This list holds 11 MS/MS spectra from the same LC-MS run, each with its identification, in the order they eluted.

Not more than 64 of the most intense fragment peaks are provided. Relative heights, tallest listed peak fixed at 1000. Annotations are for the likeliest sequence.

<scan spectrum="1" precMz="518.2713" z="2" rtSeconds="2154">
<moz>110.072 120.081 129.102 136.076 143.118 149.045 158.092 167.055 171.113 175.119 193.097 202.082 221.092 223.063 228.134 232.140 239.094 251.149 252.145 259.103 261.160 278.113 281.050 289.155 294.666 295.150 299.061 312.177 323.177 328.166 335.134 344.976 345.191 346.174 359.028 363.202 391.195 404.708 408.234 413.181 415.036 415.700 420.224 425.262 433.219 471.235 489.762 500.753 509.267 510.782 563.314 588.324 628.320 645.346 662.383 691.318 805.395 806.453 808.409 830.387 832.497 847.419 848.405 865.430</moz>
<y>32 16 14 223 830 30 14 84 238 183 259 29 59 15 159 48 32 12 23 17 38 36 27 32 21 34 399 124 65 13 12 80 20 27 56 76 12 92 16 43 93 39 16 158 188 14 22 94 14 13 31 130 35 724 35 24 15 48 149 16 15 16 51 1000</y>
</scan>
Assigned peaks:
- 175.12: y1 +R
- 312.18: y2 +H
- 425.26: y3 +L
- 588.32: y4 +Y
- 294.67: y4 2+
- 645.35: y5 +G
- 323.18: y5 2+
- 808.41: y6 +Y
- 404.71: y6 2+
- 865.43: y7 +G
- 433.22: y7 2+
- 489.76: y8 2+ +I
- 171.11: b2 +GI
- 228.13: b3 +G
- 391.20: b4 +Y
- 158.09: y1-NH3
- 295.15: y2-NH3
- 408.23: y3-NH3
- 628.32: y5-NH3
- 848.41: y7-NH3
- 143.12: a2
- 363.20: a4
- 509.27: p-H2O 2+
- 193.10: int GY-CO
- 221.09: int GY
- 251.15: int LH
- 278.11: int GYG
- 471.24: int GYLH
- 110.07: H immonium
- 136.08: Y immonium
Potential peptides: {"GIGYGYLHR": "99%"}
Monoisotopic mass: 1034.5298 Da
Explained intensity: 77%
Observed mass: 1034.528 Da
Order taken from the database: none

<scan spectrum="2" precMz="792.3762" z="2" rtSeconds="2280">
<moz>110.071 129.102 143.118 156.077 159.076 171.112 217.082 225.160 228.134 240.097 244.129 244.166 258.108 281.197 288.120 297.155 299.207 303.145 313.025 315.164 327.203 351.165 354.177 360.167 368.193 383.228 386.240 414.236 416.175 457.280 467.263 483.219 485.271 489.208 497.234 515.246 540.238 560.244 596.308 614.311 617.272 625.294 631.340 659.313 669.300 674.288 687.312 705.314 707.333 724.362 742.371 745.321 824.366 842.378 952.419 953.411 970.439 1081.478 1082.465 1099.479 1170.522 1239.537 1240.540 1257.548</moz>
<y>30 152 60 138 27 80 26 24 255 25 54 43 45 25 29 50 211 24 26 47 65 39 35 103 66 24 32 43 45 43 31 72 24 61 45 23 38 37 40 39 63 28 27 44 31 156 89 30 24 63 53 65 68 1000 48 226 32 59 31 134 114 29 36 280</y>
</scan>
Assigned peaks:
- 156.08: y1 +H
- 303.15: y2 +F
- 360.17: y3 +G
- 489.21: y4 +E
- 560.24: y5 +A
- 617.27: y6 +G
- 674.29: y7 +G
- 745.32: y8 +A
- 842.38: y9 +P
- 970.44: y10 +Q
- 1099.48: y11 +E
- 1170.52: y12 +A
- 1257.55: y13 +S
- 171.11: b2 +GL
- 228.13: b3 +G
- 327.20: b4 +V
- 414.24: b5 +S
- 485.27: b6 +A
- 614.31: b7 +E
- 742.37: b8 +Q
- 824.37: y9-H2O
- 952.42: y10-H2O
- 953.41: y10-NH3
- 1081.48: y11-H2O
- 1239.54: y13-H2O
- 467.26: b6-H2O
- 596.31: b7-H2O
- 724.36: b8-H2O
- 143.12: a2
- 299.21: a4
- 386.24: a5
- 457.28: a6
- 159.08: int SA
- 240.10: int EQ-H2O
- 244.13: int GVS
- 258.11: int EQ
- 288.12: int SAE
- 297.16: int QPA
- 315.16: int GVSA
- 354.18: int QPAG
- 416.18: int SAEQ
- 483.22: int PAGGAE
- 110.07: H immonium
- 1240.54: y13-H2O 13C
Potential peptides: {"GLGVSAEQPAGGAEGFH": "99%"}
Monoisotopic mass: 1582.7376 Da
Explained intensity: 83%
Observed mass: 1582.738 Da
Order taken from the database: G1-L2

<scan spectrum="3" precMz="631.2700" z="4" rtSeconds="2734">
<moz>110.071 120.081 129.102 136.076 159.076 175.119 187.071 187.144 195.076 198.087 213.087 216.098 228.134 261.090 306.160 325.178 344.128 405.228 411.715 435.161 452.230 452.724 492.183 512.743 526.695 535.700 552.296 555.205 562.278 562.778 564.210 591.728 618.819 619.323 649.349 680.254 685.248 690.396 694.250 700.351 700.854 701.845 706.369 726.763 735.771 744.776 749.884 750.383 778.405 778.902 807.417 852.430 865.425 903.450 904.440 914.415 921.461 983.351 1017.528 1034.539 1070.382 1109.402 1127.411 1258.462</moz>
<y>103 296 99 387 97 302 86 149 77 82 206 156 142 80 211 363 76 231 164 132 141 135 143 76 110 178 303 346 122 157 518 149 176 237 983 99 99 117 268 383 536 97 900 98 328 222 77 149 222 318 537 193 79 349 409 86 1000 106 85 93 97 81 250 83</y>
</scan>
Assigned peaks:
- 175.12: y1 +R
- 306.16: y2 +M
- 405.23: y3 +V
- 552.30: y4 +F
- 649.35: y5 +P
- 325.18: y5 2+
- 706.37: y6 +G
- 807.42: y7 +T
- 921.46: y8 +N
- 1034.54: y9 +I
- 903.45: y8-H2O
- 904.44: y8-NH3
- 452.23: y8-H2O 2+
- 452.72: y8-NH3 2+
- 1017.53: y9-NH3
- 159.08: int TG
- 198.09: int NT-H2O
- 216.10: int NT
- 228.13: int IN
- 261.09: int ME
- 110.07: H immonium
- 120.08: F immonium
- 136.08: Y immonium
Potential peptides: {"[Gln->pyro-Glu]-QHC[Carbamidomethyl]HYC[Carbamidomethyl]GGSGMETINTGPFVMR": "90%"}
Monoisotopic mass: 2521.0395 Da
Explained intensity: 51%
Observed mass: 2521.051 Da
Order taken from the database: Q1-T13

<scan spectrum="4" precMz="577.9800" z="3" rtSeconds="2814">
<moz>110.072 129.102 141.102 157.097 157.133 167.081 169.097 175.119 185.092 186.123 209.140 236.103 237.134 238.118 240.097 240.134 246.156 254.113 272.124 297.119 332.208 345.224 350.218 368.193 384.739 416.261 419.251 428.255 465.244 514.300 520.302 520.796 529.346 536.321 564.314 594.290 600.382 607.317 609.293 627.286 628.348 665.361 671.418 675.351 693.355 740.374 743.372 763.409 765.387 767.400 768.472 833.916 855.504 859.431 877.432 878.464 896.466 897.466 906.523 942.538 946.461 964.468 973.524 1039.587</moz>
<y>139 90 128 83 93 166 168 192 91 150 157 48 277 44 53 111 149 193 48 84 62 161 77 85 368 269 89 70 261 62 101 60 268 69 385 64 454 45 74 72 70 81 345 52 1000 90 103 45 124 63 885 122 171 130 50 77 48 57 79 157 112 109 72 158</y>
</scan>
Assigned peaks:
- 175.12: y1 +R
- 345.22: y3 +GL
- 416.26: y4 +A
- 529.35: y5 +L
- 600.38: y6 +A
- 671.42: y7 +A
- 768.47: y8 +P
- 384.74: y8 2+
- 855.50: y9 +S
- 428.26: y9 2+
- 942.54: y10 +S
- 1039.59: y11 +P
- 520.30: y11 2+
- 237.13: b2 +HV
- 350.22: b3 +L
- 465.24: b4 +D
- 564.31: b5 +V
- 693.36: b6 +E
- 877.43: b8 +PS
- 964.47: b9 +S
- 419.25: y9-H2O 2+
- 332.21: b3-H2O
- 675.35: b6-H2O
- 859.43: b8-H2O
- 946.46: b9-H2O
- 209.14: a2
- 536.32: a5
- 665.36: a6
- 141.10: int PA-CO
- 157.10: int PS-CO
- 167.08: int PS-H2O
- 169.10: int PA
- 185.09: int PS
- 240.13: int PAA
- 254.11: int PSS-H2O
- 272.12: int PSS
- 110.07: H immonium
Potential peptides: {"HVLDVEPSSPAALAGLR": "90%"}
Monoisotopic mass: 1730.9315 Da
Explained intensity: 78%
Observed mass: 1730.918 Da
Order taken from the database: H1-V2, G15-L16

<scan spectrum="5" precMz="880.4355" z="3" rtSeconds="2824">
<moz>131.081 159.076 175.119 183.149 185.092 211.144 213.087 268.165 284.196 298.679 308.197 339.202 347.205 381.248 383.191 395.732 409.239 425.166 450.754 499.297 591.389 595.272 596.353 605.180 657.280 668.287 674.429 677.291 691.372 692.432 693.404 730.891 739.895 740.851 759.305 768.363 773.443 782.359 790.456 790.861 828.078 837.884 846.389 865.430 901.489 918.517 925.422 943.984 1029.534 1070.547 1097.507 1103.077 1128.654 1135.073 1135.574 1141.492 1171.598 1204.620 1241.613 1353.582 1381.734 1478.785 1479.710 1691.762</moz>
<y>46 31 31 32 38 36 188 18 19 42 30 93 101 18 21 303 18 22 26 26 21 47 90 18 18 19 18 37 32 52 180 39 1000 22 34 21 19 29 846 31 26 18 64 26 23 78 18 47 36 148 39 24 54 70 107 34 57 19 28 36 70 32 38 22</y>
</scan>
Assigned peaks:
- 175.12: y1 +R
- 499.30: y4 +PVQ
- 596.35: y5 +P
- 298.68: y5 2+
- 693.40: y6 +P
- 347.21: y6 2+
- 790.46: y7 +P
- 395.73: y7 2+
- 918.52: y8 +Q
- 1128.65: y10 +PL
- 943.98: y16 2+
- 1135.07: y20 2+
- 159.08: b2 +SA
- 925.42: b17 2+
- 901.49: y8-NH3
- 1103.08: y20-CH4SO 2+
- 131.08: a2
- 183.15: int LP-CO
- 185.09: int PD-CO
- 211.14: int LP
- 213.09: int PD
- 268.17: int GLP
- 339.20: int PLQ
- 383.19: int PDGL
- 425.17: int PDPD
- 595.27: int PDPDGL
- 1135.57: y20 2+ 13C
Potential peptides: {"SAPDPDGLPHFM[Oxidation]ETPLQPPPPVQR": "90%"}
Monoisotopic mass: 2638.2850 Da
Explained intensity: 54%
Observed mass: 2638.285 Da
Order taken from the database: S1-A2, P3-D4, P5-L8, P9-T14, P15-L16, P21-Q23

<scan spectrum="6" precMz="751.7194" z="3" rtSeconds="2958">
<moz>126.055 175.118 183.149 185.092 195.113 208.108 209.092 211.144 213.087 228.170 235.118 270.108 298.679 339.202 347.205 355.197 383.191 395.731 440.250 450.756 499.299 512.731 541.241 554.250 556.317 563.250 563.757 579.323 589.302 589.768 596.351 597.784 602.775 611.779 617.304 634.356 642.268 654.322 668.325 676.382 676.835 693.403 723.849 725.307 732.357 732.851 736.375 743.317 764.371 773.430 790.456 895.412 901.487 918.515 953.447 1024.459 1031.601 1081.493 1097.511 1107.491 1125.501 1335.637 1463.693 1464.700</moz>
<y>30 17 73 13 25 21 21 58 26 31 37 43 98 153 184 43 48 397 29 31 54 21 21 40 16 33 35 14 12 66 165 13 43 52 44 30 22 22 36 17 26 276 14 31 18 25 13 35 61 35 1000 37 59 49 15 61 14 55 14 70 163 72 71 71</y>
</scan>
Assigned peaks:
- 175.12: y1 +R
- 499.30: y4 +PVQ
- 596.35: y5 +P
- 298.68: y5 2+
- 693.40: y6 +P
- 347.21: y6 2+
- 790.46: y7 +P
- 395.73: y7 2+
- 918.52: y8 +Q
- 1031.60: y9 +L
- 213.09: b2 +PD
- 270.11: b3 +G
- 383.19: b4 +L
- 617.30: b6 +PH
- 764.37: b7 +F
- 895.41: b8 +M
- 1024.46: b9 +E
- 512.73: b9 2+
- 1125.50: b10 +T
- 563.25: b10 2+
- 611.78: b11 2+ +P
- 1335.64: b12 +L
- 668.33: b12 2+
- 1463.69: b13 +Q
- 732.36: b13 2+
- 579.32: y5-NH3
- 676.38: y6-NH3
- 773.43: y7-NH3
- 901.49: y8-NH3
- 556.32: y10-NH3 2+
- 1107.49: b10-H2O
- 554.25: b10-H2O 2+
- 602.78: b11-H2O 2+
- 185.09: a2
- 355.20: a4
- 736.38: a7
- 1097.51: a10
- 183.15: int LP-CO
- 195.11: int PP
- 211.14: int LP
- 235.12: int PH
- 339.20: int PLQ
- 440.25: int TPLQ
- 642.27: int PHFME
- 743.32: int PHFMET
- 563.76: b10 2+ 13C
- 1464.70: b13 13C
Potential peptides: {"PDGLPHFMETPLQPPPPVQR": "99%"}
Monoisotopic mass: 2252.1412 Da
Explained intensity: 89%
Observed mass: 2252.136 Da
Order taken from the database: P1-D2, P5-H6, P17-Q19

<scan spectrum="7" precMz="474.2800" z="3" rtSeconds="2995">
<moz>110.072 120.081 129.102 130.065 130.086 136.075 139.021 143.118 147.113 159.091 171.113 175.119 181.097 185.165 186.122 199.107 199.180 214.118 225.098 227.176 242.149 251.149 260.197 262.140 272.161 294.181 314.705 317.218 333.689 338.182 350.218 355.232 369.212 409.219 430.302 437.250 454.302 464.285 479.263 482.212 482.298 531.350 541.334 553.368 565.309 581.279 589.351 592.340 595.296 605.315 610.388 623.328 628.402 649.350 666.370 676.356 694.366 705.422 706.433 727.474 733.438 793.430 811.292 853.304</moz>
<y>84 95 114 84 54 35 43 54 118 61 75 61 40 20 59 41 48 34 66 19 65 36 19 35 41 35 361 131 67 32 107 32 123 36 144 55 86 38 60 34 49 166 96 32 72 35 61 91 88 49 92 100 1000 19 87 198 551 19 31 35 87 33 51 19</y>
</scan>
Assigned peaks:
- 147.11: y1 +K
- 260.20: y2 +L
- 317.22: y3 +G
- 430.30: y4 +L
- 531.35: y5 +T
- 628.40: y6 +P
- 314.71: y6 2+
- 727.47: y7 +V
- 350.22: b3 +VLH
- 437.25: b4 +S
- 623.33: b5 +W
- 694.37: b6 +A
- 793.43: b7 +V
- 129.10: y1-H2O
- 130.09: y1-NH3
- 610.39: y6-H2O
- 355.23: y7-H2O 2+
- 605.32: b5-H2O
- 676.36: b6-H2O
- 185.17: a2
- 666.37: a6
- 143.12: int AV-CO
- 171.11: int AV
- 181.10: int PT-H2O
- 199.11: int PT
- 225.10: int HS
- 251.15: int LH
- 272.16: int TLG
- 338.18: int LHS
- 369.21: int AVPT
- 482.21: int HSWA
- 482.30: int PTLGL
- 110.07: H immonium
- 159.09: W immonium
Potential peptides: {"VLHSWAVPTLGLK": "99%"}
Monoisotopic mass: 1419.8238 Da
Explained intensity: 72%
Observed mass: 1419.818 Da
Order taken from the database: V1-H3

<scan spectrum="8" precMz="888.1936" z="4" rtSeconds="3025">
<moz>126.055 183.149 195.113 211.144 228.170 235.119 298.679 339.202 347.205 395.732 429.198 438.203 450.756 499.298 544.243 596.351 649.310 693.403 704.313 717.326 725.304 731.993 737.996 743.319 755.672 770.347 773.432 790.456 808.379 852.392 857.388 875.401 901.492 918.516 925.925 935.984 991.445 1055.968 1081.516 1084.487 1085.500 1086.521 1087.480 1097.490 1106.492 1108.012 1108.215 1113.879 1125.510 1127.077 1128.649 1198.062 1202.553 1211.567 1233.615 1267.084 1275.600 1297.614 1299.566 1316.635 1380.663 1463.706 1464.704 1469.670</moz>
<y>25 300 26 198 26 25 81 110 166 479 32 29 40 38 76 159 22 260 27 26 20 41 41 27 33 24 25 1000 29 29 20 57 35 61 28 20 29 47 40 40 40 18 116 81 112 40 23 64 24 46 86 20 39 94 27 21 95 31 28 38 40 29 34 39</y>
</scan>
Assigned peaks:
- 499.30: y4
- 596.35: y5 +P
- 298.68: y5 2+
- 693.40: y6 +P
- 347.21: y6 2+
- 790.46: y7 +P
- 395.73: y7 2+
- 918.52: y8 +Q
- 1128.65: y10 +PL
- 935.98: y16 2+
- 1127.08: y20 2+
- 1113.88: y32 3+
- 211.14: b2 +PL
- 1297.61: b14
- 649.31: b14 2+
- 1211.57: b24 2+
- 1316.64: b26 2+ +PL
- 1380.66: b27 2+ +Q
- 773.43: y7-NH3
- 901.49: y8-NH3
- 1463.71: y27-H2O 2+
- 1202.55: b24-H2O 2+
- 183.15: a2
- 195.11: int PP
- 235.12: int PH
- 339.20: int PLQ
- 743.32: int PHFMET
Potential peptides: {"PLPGPGSPSHSAPDPDGLPHFMETPLQPPPPVQR": "90%"}
Monoisotopic mass: 3548.7511 Da
Explained intensity: 70%
Observed mass: 3548.745 Da
Order taken from the database: P1-L2, P3-D14, P15-L18, P19-T24, P25-L26, P31-R34

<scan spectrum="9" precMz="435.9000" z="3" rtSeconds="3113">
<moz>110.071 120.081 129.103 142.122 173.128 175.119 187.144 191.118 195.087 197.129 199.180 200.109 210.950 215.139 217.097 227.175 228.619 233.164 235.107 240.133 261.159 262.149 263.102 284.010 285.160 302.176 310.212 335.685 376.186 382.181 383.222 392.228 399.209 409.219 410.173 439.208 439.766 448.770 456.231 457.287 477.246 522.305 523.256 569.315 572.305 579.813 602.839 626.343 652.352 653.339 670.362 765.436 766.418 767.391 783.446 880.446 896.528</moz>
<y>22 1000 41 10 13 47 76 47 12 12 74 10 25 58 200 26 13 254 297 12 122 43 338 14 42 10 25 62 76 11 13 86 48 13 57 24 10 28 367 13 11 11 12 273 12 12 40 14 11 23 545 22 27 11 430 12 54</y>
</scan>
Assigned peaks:
- 175.12: y1 +R
- 262.15: y2 +S
- 399.21: y3 +H
- 200.11: y3 2+
- 456.23: y4 +G
- 228.62: y4 2+
- 569.32: y5 +I
- 285.16: y5 2+
- 670.36: y6 +T
- 335.69: y6 2+
- 783.45: y7 +I
- 392.23: y7 2+
- 896.53: y8 +I
- 448.77: y8 2+
- 522.31: y9 2+ +F
- 579.81: y10 2+ +D
- 263.10: b2 +FD
- 410.17: b3 +F
- 523.26: b4 +I
- 439.21: y4-NH3
- 652.35: y6-H2O
- 653.34: y6-NH3
- 765.44: y7-H2O
- 766.42: y7-NH3
- 383.22: y7-H2O 2+
- 439.77: y8-H2O 2+
- 235.11: a2
- 187.14: int IT-CO
- 195.09: int GH
- 197.13: int IT-H2O
- 199.18: int II-CO
- 215.14: int IT
- 227.18: int II
- 233.16: int FI-CO
- 261.16: int FI
- 376.19: int DFI
- 409.22: int TIGH
- 110.07: H immonium
- 120.08: F immonium
Potential peptides: {"FDFIITIGHSR": "90%"}
Monoisotopic mass: 1304.6877 Da
Explained intensity: 90%
Observed mass: 1304.678 Da
Order taken from the database: none

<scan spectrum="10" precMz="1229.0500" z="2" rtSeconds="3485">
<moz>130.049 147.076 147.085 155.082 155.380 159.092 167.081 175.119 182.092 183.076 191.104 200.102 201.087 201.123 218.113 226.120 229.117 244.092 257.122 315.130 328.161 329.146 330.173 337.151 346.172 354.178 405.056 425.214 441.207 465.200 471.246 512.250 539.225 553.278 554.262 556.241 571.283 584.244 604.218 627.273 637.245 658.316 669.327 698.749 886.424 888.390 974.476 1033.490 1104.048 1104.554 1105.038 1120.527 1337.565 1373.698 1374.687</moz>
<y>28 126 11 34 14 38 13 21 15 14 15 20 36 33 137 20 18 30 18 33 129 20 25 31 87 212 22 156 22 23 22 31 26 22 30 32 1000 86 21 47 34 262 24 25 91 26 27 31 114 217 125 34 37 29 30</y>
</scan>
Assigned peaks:
- 147.08: y1 +Q
- 218.11: y2 +A
- 346.17: y3 +Q
- 571.28: y6 +PGA
- 658.32: y7 +S
- 886.42: y9 +LD
- 1033.49: y10 +F
- 1120.53: y11 +S
- 244.09: b3 +GGE
- 315.13: b4 +A
- 1337.57: b13
- 130.05: y1-NH3
- 200.10: y2-H2O
- 201.09: y2-NH3
- 328.16: y3-H2O
- 329.15: y3-NH3
- 584.24: b6-H2O
- 155.08: int PG
- 201.12: int EV-CO
- 226.12: int PGA
- 229.12: int EV
- 257.12: int GAQ
- 354.18: int PGAQ
- 425.21: int PGAQA
- 159.09: W immonium
Potential peptides: {"GGEATWSGSEFEVSFLDSPGAQAQ": "90%"}
Monoisotopic mass: 2456.0768 Da
Explained intensity: 71%
Observed mass: 2456.085 Da
Order taken from the database: G1-E3, T5-V13, L16-D17, P19-A21

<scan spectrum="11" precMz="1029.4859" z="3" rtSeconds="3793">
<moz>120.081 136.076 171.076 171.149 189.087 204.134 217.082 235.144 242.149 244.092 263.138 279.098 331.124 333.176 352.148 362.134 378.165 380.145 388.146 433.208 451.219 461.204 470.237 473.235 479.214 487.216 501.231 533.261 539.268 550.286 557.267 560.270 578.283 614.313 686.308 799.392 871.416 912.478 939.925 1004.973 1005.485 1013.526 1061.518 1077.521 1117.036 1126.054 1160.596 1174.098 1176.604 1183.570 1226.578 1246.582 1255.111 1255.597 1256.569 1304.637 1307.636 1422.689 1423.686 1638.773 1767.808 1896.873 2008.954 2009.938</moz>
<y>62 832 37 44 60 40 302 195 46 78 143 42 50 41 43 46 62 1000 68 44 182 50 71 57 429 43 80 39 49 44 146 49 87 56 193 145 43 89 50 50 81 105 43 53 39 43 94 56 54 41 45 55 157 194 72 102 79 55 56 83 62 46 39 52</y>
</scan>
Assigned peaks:
- 204.13: y2 +GK
- 333.18: y3 +E
- 470.24: y4 +H
- 557.27: y5 +S
- 686.31: y6 +E
- 799.39: y7 +I
- 912.48: y8 +L
- 1013.53: y9 +T
- 1160.60: y10 +F
- 1422.69: y12 +DF
- 1638.77: y14 +SE
- 1767.81: y15 +E
- 2008.95: y17 +LQ
- 1004.97: y17 2+
- 1061.52: y18 2+ +I
- 1226.58: y21 2+ +SDQ
- 217.08: b2 +TD
- 380.15: b3 +Y
- 479.21: b4 +V
- 578.28: b5 +V
- 939.93: y16-NH3 2+
- 1117.04: y19-NH3 2+
- 1246.58: y22-NH3 2+
- 362.13: b3-H2O
- 461.20: b4-H2O
- 560.27: b5-H2O
- 189.09: a2
- 352.15: a3
- 451.22: a4
- 550.29: a5
- 235.14: int YV-CO
- 242.15: int QI
- 244.09: int DQ
- 263.14: int YV
- 279.10: int DY
- 331.12: int SDQ
- 378.17: int DYV
- 388.15: int GSDQ
- 120.08: F immonium
- 136.08: Y immonium
- 1423.69: y12 13C
Potential peptides: {"TDYVVGSDQILQESEDFFTLIESHEGK": "99%"}
Monoisotopic mass: 3085.4404 Da
Explained intensity: 78%
Observed mass: 3085.436 Da
Order taken from the database: T1-D2, S7-Q9, L11-Q12, S14-E15, D16-F17, G26-K27

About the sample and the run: The biological source of the sample is Homo sapiens. Fragmentation technique: HCD.